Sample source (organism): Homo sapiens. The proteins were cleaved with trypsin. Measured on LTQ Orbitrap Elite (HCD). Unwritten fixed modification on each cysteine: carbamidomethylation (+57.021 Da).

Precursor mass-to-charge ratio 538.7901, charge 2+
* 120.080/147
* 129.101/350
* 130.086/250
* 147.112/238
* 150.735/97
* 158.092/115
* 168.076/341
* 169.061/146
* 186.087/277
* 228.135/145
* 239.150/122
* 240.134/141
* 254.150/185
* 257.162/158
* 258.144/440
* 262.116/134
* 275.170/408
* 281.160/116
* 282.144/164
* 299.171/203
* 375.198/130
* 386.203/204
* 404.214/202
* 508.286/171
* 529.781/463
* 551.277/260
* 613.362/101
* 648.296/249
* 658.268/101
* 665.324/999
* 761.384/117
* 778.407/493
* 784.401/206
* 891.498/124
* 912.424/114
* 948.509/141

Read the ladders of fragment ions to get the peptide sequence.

The neutral mass calculated from the precursor m/z 538.7901 and charge 2+ is 1075.566 Da.

Reading from the C-terminal end, the y series starts at water plus a proton (19.018):
y1 147.112: +128.094 = K
y2 275.170: +128.058 = Q
y3 404.214: +129.044 = E
y4 551.277: +147.063 = F
y5 665.324: +114.047 = N
y6 778.407: +113.083 = L/I
y7 891.498: +113.091 = L/I
y8 948.509: +57.011 = G
Subtracting the last y ion from MH+: 128.06 = Q

b series, N-terminal end first, starting from the mass of a proton (1.007):
b2 186.087: +185.080 = maybe A + N, or G + Q; order not shown
b3 299.171: +113.084 = L/I

Assigned peptide QGIINFEQK, theoretical mass 1075.566 Da. These steps cannot tell L from I.

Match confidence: almost certain, 99%
Interpreted peaks: imm. F 120.08; y(1)-H2O 129.10; y(1)-NH3 130.09; y(1) 147.11; a(2) 158.09; b(2)-H2O 168.08; b(2)-NH3 169.06; b(2) 186.09; int. IN 228.14; y(2)-H2O 257.16; y(2)-NH3 258.14; int. NF 262.12; y(2) 275.17; b(3)-H2O 281.16; b(3)-NH3 282.14; b(3) 299.17; y(3)-H2O 386.20; y(3) 404.21; b(5)-H2O 508.29; precursor-H2O^2 529.78; y(4) 551.28; y(5)-NH3 648.30; y(5) 665.32; y(6)-NH3 761.38; y(6) 778.41; b(7)-H2O 784.40; y(7) 891.50; y(8) 948.51